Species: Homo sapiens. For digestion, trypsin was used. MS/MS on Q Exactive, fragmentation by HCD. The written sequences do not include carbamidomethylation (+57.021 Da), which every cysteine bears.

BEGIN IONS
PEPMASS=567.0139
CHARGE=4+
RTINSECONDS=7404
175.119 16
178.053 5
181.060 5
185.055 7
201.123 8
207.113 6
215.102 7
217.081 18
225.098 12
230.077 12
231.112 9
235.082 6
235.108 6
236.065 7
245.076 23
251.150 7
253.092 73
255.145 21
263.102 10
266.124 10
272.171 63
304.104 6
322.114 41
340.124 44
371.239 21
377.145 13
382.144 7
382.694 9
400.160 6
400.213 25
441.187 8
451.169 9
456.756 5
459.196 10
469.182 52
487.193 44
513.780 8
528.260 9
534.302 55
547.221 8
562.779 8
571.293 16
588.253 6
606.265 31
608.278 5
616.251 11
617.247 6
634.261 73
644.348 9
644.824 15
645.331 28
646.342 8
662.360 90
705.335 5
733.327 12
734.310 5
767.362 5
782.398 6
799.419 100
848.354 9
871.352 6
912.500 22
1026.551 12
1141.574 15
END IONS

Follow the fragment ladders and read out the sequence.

The precursor m/z of 567.0139 at charge 4+ translates to a neutral mass of 2264.026 Da.

Series: y; read from: C-terminus; start: water plus a proton (19.018):
y1 175.119: +156.101 = R
y2 272.171: +97.052 = P
y3 371.239: +99.068 = V
y4 534.302: +163.063 = Y
y5 662.360: +128.058 = Q
y6 799.419: +137.059 = H
y7 912.500: +113.081 = L/I
y8 1026.551: +114.051 = N
y9 1141.574: +115.023 = D
Last y -> MH+ (whole peptide): 1123.46 = an unassigned stretch

We read the b series from the N-terminus, starting from a proton (1.007):
b2 253.092: +252.085 = possibly D + H (order not shown)
b3 340.124: +87.032 = S
b4 487.193: +147.069 = F
b5 634.261: +147.068 = F
b6 733.327: +99.066 = V
b7 848.354: +115.027 = D

Between the cleavages of b 848.354 and y 1141.574, by the precursor mass: 276.11 = possibly E + F (order not shown)

Sequence with mass gaps: [252.085 Da]SFFVD[276.11 Da]DNLHQYVPR. L stands for leucine or isoleucine, which have the same mass.

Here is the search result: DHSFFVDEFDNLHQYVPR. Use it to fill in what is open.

Gap 252.085 -> DH (252.086)
Gap 276.11 -> EF (276.111)
Its calculated mass is 2264.029 Da, and the precursor gives 2264.026.

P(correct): 99%
Annotated peaks: 175.119 -> y1; 207.113 -> internal SF-CO; 215.102 -> internal VD; 217.081 -> internal DE-CO; 225.098 -> a2; 230.077 -> internal DN; 235.082 -> b2-H2O; 235.108 -> internal SF; 245.076 -> internal DE; 251.150 -> internal LH; 253.092 -> b2; 255.145 -> y2-NH3; 263.102 -> internal FD; 266.124 -> internal HQ; 272.171 -> y2; 322.114 -> b3-H2O; 340.124 -> b3; 371.239 -> y3; 377.145 -> internal FDN; 400.213 -> y6++; 456.756 -> y7++; 459.196 -> a4; 469.182 -> b4-H2O; 487.193 -> b4; 513.780 -> y8++; 534.302 -> y4; 562.779 -> y9-NH3++; 571.293 -> y9++; 606.265 -> a5; 616.251 -> b5-H2O; 634.261 -> b5; 644.824 -> y10++; 645.331 -> y5-NH3; 662.360 -> y5; 705.335 -> a6; 733.327 -> b6; 782.398 -> y6-NH3; 799.419 -> y6; 848.354 -> b7; 912.500 -> y7; 1026.551 -> y8; 1141.574 -> y9